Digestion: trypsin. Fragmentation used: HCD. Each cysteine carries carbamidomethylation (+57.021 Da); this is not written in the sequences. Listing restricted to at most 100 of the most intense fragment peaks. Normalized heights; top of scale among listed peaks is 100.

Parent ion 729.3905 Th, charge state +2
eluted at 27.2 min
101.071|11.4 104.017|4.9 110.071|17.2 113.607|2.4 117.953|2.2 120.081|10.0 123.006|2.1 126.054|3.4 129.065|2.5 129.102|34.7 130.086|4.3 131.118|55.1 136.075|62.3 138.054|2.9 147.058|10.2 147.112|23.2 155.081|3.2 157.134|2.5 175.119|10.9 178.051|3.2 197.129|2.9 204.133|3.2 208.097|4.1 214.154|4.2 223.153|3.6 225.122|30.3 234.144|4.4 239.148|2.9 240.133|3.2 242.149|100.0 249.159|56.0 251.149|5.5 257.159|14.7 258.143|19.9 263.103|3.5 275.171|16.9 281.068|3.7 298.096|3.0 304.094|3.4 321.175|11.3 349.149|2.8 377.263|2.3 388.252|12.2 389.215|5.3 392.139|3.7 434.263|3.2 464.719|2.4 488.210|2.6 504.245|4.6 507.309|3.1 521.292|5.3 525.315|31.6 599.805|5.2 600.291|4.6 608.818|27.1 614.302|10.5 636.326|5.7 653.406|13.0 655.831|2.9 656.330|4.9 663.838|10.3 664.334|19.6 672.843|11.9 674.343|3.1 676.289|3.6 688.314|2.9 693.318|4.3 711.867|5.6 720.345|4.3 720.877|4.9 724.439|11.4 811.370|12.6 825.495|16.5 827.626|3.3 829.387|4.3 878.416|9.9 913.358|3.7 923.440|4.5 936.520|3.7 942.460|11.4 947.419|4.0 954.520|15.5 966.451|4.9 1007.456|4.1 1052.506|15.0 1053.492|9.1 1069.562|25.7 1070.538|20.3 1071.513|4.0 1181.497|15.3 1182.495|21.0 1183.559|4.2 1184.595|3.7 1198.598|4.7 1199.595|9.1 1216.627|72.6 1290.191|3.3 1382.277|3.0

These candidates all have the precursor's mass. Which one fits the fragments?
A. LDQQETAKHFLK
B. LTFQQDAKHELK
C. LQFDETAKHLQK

Option C, LQFDETAKHLQK. Counting the matched b and y ions gives 5 for A, 6 for B and 17 for C.

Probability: 0.99
Fragment matches:
147.112  y1
275.171  y2
388.252  y3
525.315  y4
653.406  y5
724.439  y6
825.495  y7
954.520  y8
1069.562  y9
1216.627  y10
608.818  y10 2+
672.843  y11 2+
242.149  b2
389.215  b3
504.245  b4
1070.538  b9
656.330  b11 2+
129.102  y1-H2O
130.086  y1-NH3
257.159  y2-H2O
258.143  y2-NH3
936.520  y8-H2O
1198.598  y10-H2O
1199.595  y10-NH3
599.805  y10-H2O 2+
663.838  y11-H2O 2+
664.334  y11-NH3 2+
225.122  b2-NH3
1052.506  b9-H2O
1053.492  b9-NH3
214.154  a2
720.877  prec-NH3 2+
223.153  int. HL-CO
251.149  int. HL
263.103  int. FD
101.071  imm(Q)
110.071  imm(H)
120.081  imm(F)